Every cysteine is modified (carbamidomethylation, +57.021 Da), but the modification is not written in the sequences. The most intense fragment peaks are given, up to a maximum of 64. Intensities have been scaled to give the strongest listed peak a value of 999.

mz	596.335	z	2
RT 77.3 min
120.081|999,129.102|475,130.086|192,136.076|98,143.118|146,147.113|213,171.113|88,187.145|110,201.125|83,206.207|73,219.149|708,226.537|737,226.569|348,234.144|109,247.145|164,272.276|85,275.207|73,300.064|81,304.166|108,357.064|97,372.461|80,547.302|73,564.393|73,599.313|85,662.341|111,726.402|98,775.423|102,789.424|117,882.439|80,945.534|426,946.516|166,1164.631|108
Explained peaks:
- y1 +K, 147.113
- y2 +S, 234.144
- y5 +EAL, 547.302
- y6 +D, 662.341
- y7 +L, 775.423
- y9 +GL, 945.534
- b2 +FV, 247.145
- b3 +G, 304.166
- y1-H2O, 129.102
- y1-NH3, 130.086
- a2, 219.149
- internal GL-CO, 143.118
- internal GL, 171.113
- internal LS, 201.125
- imm F, 120.081
Peptide candidates: {"FVGLLDEALSK": "99%"}
Mods: none | Theoretical neutral mass: 1190.6547 Da | Intensity explained: 61% | Bond coverage: 7 of 10 | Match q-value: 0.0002 | Source protein: Aldehyde dehydrogenase domain-containing protein (FOMPIDRAFT_1131822, S8DT42) | Measured neutral mass: 1190.655 Da

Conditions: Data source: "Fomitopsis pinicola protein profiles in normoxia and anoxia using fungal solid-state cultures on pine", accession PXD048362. Sample: Fomitopsis pinicola. Protease used: trypsin. For these measurements the instrument was Orbitrap Exploris 480.